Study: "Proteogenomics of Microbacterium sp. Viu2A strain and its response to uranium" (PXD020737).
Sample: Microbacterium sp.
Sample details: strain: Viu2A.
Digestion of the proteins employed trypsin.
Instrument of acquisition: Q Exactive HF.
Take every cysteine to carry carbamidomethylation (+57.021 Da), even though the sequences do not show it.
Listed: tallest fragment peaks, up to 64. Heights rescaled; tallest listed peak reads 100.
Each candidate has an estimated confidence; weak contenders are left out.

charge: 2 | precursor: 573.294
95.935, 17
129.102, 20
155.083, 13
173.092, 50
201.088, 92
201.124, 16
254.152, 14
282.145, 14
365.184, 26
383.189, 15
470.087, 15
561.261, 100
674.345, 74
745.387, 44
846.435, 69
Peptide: EAVTALGGDANK, very likely
Elemental formula: C47H80N14O19 | Monoisotopic mass: 1144.5724 Da | Matched intensity: 85% | Bonds covered: 5 of 11
Labelled peaks: y6 (561.26), y7 (674.35), y8 (745.39), y9 (846.44), b2 (201.09), y1-H2O (129.10), b3-H2O (282.15), b4-H2O (383.19), a2 (173.09), int. VT (201.12)